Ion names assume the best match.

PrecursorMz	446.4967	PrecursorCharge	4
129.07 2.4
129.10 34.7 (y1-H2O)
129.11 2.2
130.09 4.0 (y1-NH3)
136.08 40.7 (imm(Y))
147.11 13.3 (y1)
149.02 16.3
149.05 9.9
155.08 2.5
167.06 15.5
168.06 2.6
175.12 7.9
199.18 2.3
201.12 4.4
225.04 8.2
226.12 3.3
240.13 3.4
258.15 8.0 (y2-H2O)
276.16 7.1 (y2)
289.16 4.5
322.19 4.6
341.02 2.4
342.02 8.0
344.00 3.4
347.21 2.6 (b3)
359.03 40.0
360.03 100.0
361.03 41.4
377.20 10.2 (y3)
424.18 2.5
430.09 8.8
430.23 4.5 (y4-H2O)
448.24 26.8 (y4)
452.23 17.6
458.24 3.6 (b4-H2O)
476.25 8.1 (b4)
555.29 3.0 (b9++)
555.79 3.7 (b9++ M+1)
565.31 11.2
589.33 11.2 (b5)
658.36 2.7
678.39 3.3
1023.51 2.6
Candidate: KAFEIYNKDLLATEK
Probability correct: 0.99
PTMs: none
Error: +0.8 ppm
Intensity explained: 35%
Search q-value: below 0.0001
Order not fixed by the main ion series: K1-F3, Y6-D9

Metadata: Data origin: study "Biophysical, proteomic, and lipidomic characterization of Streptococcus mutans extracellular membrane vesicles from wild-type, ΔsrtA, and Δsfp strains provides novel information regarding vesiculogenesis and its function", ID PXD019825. The sample derives from Streptococcus mutans serotype C. The sample was digested using trypsin. Recorded on Q Exactive HF.